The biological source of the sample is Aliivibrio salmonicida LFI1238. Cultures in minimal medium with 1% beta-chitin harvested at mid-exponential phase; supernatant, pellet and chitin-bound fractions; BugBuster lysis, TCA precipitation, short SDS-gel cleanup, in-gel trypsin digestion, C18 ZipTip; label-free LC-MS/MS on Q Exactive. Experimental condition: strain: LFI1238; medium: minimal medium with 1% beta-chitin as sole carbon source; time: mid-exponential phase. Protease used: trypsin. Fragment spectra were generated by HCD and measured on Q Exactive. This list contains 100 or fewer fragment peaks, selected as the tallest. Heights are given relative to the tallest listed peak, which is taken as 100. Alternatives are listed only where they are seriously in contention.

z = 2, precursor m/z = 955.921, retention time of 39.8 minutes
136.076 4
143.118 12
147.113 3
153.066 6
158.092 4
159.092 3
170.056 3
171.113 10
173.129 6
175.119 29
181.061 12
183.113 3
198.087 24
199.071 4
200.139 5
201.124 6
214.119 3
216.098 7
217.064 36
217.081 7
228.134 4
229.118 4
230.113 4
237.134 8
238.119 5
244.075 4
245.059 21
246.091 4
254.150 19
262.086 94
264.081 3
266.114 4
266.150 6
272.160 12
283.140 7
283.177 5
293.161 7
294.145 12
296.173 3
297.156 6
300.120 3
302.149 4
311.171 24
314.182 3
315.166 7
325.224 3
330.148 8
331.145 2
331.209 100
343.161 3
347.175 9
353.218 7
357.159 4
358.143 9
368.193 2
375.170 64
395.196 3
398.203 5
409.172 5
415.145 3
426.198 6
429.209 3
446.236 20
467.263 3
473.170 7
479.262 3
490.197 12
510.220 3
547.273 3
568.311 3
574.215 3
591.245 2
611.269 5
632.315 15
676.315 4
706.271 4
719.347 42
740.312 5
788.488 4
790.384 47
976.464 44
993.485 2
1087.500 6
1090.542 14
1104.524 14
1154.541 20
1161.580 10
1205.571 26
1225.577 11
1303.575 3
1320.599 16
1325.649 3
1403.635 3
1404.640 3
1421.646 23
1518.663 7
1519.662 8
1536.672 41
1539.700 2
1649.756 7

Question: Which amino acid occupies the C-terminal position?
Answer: The residue is arginine (R).

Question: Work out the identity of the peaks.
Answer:
m/z 175.119: y1 +R
m/z 331.209: y3 +GV
m/z 446.236: y4 +D
m/z 632.315: y5 +W
m/z 719.347: y6 +S
m/z 790.384: y7 +A
m/z 976.464: y8 +W
m/z 1104.524: y9 +Q
m/z 1205.571: y10 +T
m/z 1320.599: y11 +D
m/z 1421.646: y12 +T
m/z 1536.672: y13 +D
m/z 1649.756: y14 +I
m/z 262.086: b2 +M(ox)N
m/z 375.170: b3 +I
m/z 490.197: b4 +D
m/z 591.245: b5 +T
m/z 706.271: b6 +D
m/z 158.092: y1-NH3
m/z 314.182: y3-NH3
m/z 429.209: y4-NH3
m/z 1087.500: y9-NH3
m/z 1303.575: y11-NH3
m/z 1403.635: y12-H2O
m/z 1518.663: y13-H2O
m/z 198.087: b2-CH4SO
m/z 244.075: b2-H2O
m/z 245.059: b2-NH3
m/z 311.171: b3-CH4SO
m/z 357.159: b3-H2O
m/z 358.143: b3-NH3
m/z 426.198: b4-CH4SO
m/z 473.170: b4-NH3
m/z 574.215: b5-NH3
m/z 347.175: a3
m/z 199.071: int DT-H2O
m/z 200.139: int NI-CO
m/z 201.124: int ID-CO
m/z 217.081: int DT
m/z 228.134: int NI
m/z 229.118: int ID
m/z 230.113: int TQ
m/z 343.161: int NID
m/z 159.092: immonium W
m/z 1404.640: y12-H2O isotope
m/z 1519.662: y13-H2O isotope

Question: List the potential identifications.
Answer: M(ox)NIDTDTQWASWDGVR
Match confidence: almost certain, 99%
Competing matches: none in contention
Another precursor seems to contribute: GITVNTVAPGFIETDM(ox)TK (2+), giving y1 147.113, b2 171.113, b3 272.160, y3 395.196, y4 510.220, y5 611.269, y6 740.312, y10 1154.541, y11 1225.577